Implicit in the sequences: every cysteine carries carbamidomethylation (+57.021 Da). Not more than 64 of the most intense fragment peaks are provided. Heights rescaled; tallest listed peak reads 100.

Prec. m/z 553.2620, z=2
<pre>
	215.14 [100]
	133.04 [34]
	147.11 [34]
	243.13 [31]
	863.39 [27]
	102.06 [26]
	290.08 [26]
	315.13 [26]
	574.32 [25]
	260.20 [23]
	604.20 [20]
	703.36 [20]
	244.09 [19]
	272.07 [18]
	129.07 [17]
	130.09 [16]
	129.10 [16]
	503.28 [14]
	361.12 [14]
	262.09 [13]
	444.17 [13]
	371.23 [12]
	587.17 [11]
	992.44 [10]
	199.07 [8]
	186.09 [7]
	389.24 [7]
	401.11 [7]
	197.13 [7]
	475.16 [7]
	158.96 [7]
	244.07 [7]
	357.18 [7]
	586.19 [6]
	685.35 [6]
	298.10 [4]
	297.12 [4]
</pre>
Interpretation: LECEANEIK
Confidence: firm
Calculated monoisotopic mass: 1104.5121 Da
Error: -2.4 ppm
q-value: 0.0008
Measured neutral mass: 1104.509 Da
Residues the ladder does not order: none
Annotated peaks:
| m/z | ion |
|---|---|
| 215.14 | a2 |
| 133.04 | imm. C(cam) |
| 147.11 | y1 |
| 243.13 | b2 |
| 863.39 | y7 |
| 102.06 | imm. E |
| 290.08 | internal-EC |
| 315.13 | internal-EAN |
| 574.32 | y5 |
| 260.20 | y2 |
| 703.36 | y6 |
| 244.09 | internal-NE |
| 272.07 | internal-EC-H2O |
| 130.09 | y1-NH3 |
| 129.10 | y1-H2O |
| 503.28 | y4 |
| 361.12 | internal-CEA |
| 262.09 | internal-EC-CO |
| 444.17 | internal-EANE |
| 371.23 | y3-H2O |
| 992.44 | y8 |
| 186.09 | internal-AN |
| 389.24 | y3 |
| 475.16 | internal-CEAN |
| 357.18 | internal-NEI |
| 685.35 | y6-H2O |
| 297.12 | internal-EAN-H2O |

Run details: The biological source of the sample is Rattus norvegicus. The study defines the protein composition of scent marks deposited by female rats and compares it with voided urine and clitoral gland extracts to identify the tissue origin of scent proteins. Samples come from Brown Norway and Wistar Han laboratory females and from wild-caught females, and were analysed by label-free quantitative proteomics. The sample: method: nanoLC-MS/MS, data-dependent acquisition, label-free. Proteins were proteolysed with trypsin.